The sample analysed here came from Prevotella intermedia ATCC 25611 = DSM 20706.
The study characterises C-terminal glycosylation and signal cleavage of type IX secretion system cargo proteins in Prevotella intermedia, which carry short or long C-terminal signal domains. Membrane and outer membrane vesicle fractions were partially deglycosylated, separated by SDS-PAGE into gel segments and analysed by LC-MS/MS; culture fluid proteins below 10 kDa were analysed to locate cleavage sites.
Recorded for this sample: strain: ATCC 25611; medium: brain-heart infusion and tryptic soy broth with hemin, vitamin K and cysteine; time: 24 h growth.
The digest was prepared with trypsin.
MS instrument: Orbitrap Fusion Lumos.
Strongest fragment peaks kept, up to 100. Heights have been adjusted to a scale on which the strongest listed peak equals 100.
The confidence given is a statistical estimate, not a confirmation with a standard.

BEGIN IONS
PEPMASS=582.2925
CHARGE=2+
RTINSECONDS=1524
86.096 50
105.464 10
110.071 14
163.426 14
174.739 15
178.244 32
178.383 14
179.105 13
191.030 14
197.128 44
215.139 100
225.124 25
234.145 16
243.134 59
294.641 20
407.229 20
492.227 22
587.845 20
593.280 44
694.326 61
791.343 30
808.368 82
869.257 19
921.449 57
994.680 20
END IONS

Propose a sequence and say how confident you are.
{"ELLNTTEESK": "99%"}

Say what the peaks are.
immonium L/I = 86.096, a2+ = 215.139, b2-H2O+ = 225.124, y2+ = 234.145, b2+ = 243.134, y4+ = 492.227, y5+ = 593.280, y6+ = 694.326, y7-NH3+ = 791.343, y7+ = 808.368, y8+ = 921.449